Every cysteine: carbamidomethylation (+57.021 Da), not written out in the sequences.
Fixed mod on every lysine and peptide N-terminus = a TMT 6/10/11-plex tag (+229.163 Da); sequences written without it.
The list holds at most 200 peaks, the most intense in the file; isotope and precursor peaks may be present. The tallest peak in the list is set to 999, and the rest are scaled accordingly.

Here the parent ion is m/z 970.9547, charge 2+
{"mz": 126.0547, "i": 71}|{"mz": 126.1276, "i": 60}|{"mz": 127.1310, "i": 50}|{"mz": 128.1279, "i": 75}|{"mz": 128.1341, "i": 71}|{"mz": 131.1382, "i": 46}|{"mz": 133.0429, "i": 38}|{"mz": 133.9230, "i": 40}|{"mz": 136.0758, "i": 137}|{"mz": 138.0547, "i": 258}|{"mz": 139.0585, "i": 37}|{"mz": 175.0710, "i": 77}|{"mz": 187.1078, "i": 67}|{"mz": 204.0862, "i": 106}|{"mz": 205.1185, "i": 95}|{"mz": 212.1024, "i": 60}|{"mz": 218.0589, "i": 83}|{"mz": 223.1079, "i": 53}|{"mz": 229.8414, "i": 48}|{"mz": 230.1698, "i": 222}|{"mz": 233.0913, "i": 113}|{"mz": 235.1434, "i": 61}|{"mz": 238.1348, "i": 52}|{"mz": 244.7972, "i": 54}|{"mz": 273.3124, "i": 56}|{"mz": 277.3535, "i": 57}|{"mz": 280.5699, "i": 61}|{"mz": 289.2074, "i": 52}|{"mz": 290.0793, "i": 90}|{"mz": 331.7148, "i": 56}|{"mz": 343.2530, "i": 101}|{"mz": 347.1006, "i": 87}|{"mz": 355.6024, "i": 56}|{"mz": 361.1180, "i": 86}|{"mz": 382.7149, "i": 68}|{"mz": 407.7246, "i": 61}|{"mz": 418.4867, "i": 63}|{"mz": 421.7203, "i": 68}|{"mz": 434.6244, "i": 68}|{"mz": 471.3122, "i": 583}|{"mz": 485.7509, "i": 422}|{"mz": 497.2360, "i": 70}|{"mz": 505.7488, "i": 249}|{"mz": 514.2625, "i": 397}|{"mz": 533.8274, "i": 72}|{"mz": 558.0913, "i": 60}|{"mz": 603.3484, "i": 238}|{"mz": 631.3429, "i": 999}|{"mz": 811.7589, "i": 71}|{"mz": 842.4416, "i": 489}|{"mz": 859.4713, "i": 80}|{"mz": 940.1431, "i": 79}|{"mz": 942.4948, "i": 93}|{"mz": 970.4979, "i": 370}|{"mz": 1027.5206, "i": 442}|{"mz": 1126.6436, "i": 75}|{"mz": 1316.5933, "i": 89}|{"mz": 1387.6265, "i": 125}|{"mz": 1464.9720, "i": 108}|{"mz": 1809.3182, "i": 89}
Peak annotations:
| m/z | ion |
|---|---|
| 205.1185 | y(2) |
| 343.2530 | b(1) |
| 471.3122 | b(2) |
| 631.3429 | b(3) |
| 842.4416 | b(5) |
| 1027.5206 | b(7) |
| 1316.5933 | b(9) |
| 1387.6265 | b(10) |
| 187.1078 | y(2)-18 |
| 603.3484 | a(3) |
| 175.0710 | int. SS |
| 212.1024 | int. PN |
| 218.0589 | int. GC |
| 290.0793 | int. CE |
| 347.1006 | int. GCE |
| 361.1180 | int. CEA |
| 133.0429 | imm C(cam) |
| 136.0758 | imm Y |
| 230.1698 | tag ion |
| 126.1276 | tag reporter |
| 127.1310 | tag reporter |
| 128.1279 | tag reporter |
| 128.1341 | tag reporter |
| 131.1382 | tag reporter |
Sequence: IQCPNQGCEAVYSSV
Match probability: 99%
Other candidates: nothing close
Modifications: only the fixed ones; Molecular formula: C78[13C]4H130N21[15N]O28S2; Mass error: -1.2 ppm; Share of listed intensity explained: 54%; Backbone bonds with an ion: 8 of 14; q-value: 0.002; Taxon: Homo sapiens; Measured neutral mass: 1939.895 Da; Specificity: one end was not made by the enzyme

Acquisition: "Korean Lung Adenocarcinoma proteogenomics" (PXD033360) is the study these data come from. In terms of species, the sample is from Homo sapiens. Peptides were produced with trypsin as the protease. MS instrument: Q Exactive | fragmentation: HCD.